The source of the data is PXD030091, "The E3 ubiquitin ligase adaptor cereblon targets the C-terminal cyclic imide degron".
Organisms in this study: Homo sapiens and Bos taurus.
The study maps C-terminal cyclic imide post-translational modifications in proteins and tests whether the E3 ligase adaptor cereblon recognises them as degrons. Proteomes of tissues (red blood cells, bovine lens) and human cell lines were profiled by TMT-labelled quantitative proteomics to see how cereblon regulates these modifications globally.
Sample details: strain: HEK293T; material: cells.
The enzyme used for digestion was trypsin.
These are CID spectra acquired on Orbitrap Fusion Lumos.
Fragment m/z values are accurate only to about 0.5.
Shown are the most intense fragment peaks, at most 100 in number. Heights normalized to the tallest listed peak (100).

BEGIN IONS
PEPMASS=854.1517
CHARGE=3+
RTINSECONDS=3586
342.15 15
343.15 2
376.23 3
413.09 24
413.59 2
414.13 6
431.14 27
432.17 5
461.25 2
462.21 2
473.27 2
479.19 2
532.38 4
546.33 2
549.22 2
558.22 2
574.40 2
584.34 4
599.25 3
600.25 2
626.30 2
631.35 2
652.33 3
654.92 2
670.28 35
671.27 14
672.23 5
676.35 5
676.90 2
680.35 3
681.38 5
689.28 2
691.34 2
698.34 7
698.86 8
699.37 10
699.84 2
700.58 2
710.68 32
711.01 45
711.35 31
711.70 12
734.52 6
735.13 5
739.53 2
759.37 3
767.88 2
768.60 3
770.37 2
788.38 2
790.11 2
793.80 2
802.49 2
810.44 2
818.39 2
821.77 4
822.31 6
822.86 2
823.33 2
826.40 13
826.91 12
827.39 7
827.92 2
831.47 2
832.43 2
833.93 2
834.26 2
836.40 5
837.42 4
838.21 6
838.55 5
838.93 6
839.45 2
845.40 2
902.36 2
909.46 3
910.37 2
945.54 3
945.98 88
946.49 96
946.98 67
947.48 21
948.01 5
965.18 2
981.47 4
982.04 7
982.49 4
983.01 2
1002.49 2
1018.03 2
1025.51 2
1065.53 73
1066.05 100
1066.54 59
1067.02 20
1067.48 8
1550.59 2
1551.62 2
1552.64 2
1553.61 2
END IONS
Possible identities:
- (tmt)-SPGISPGPLTATIGGAVAGGGPRQGR (prob. 0.30)
Measured neutral mass: 2559.433 Da
Assignments: 946.49 [b20(2+)]; 670.28 [y6]; 711.35 [b13(2+)]; 342.15 [y3-18]; 584.34 [b4]; 652.33 [y6-18]; 945.54 [y21(2+)]